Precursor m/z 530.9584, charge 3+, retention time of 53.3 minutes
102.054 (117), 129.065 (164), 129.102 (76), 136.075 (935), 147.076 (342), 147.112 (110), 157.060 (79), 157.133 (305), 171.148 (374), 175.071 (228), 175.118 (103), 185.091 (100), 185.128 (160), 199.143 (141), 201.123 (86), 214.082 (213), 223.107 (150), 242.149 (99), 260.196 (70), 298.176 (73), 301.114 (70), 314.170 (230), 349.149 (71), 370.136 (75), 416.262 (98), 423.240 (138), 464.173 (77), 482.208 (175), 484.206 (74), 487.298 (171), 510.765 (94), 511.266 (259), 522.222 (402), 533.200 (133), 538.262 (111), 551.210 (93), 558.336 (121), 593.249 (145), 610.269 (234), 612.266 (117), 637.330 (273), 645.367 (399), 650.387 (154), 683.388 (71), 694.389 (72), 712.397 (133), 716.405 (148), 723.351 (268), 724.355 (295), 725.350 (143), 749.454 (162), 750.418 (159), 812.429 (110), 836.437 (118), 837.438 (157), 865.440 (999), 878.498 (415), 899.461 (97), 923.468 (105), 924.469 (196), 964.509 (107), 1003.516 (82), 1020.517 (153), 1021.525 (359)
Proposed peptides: {"QILSGVNYASAAAGIR": "secure, 99%"}
PTMs: none; Chemical formula: C69H115N21O22; Matched intensity: 19%; Neutral mass: 1589.853 Da
Peak annotations: 136.075 imm(Y), 175.118 y1, 242.149 b2, 416.262 y4, 487.298 y5, 558.336 y6, 645.367 y7, 694.389 b7-H2O, 712.397 b7, 716.405 y8
Likely interfering peptide: ALEVVQYLK, 2+, precursor 531.81. Ions: 147.112 y1, 185.128 b2, 260.196 y2, 314.170 b3, 650.387 y5, 749.454 y6, 878.498 y7

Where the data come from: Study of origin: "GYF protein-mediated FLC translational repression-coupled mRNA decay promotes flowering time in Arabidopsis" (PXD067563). The sample originates from Arabidopsis thaliana. Enzyme used for proteolysis: trypsin. Instrument = Orbitrap Eclipse; fragmentation = HCD.